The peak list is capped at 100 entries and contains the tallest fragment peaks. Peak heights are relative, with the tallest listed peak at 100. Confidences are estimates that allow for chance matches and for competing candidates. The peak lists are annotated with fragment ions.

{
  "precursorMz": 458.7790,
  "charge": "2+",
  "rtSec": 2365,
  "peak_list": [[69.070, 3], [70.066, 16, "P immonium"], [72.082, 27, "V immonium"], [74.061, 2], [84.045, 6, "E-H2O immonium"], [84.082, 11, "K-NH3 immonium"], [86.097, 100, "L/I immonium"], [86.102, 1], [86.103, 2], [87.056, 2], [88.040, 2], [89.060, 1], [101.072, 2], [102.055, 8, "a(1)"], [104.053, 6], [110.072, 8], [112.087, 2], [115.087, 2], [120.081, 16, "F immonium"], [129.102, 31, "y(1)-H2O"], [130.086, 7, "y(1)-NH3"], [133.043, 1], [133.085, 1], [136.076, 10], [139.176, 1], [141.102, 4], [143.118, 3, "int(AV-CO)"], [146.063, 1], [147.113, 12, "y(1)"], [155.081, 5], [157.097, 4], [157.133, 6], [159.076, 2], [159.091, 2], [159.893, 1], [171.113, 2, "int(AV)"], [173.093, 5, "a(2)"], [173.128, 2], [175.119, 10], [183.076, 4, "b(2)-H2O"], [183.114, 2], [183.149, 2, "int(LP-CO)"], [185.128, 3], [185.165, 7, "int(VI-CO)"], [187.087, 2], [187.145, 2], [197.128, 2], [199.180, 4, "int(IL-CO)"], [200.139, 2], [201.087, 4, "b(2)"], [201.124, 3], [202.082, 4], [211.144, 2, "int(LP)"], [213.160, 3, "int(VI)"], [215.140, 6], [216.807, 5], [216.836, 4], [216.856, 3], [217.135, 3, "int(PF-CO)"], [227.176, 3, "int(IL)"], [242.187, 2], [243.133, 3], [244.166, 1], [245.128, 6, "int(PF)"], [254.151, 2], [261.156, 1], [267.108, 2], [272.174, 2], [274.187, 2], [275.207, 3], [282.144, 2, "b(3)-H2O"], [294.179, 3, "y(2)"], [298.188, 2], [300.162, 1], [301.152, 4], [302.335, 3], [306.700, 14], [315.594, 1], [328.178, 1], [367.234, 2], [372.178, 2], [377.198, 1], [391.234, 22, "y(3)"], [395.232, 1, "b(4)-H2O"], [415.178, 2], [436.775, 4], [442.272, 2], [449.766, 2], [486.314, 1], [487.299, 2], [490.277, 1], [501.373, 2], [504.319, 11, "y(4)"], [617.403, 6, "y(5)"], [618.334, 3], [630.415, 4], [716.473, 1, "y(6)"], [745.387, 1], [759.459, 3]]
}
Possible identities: {"EAVILPFK": "99%"}
Modifications: none
Mass error: +0.5 ppm
Share of listed intensity explained: 63%
Backbone bonds with an ion: 6 of 7
From protein: Putative AAA family protein (QR46_4172, A0A132NP98)
Position in protein: 169-176
Residues the ladder does not order: E1-A2

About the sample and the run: The sample was prepared from Giardia duodenalis assemblage B. Conditions of this sample: strain: WBC6; material: trophozoites; genotype: wild type (untransfected); medium: modified TYI-S-33. Enzymatic digestion was performed using trypsin. Fragmentation by HCD; spectra measured on Q Exactive HF.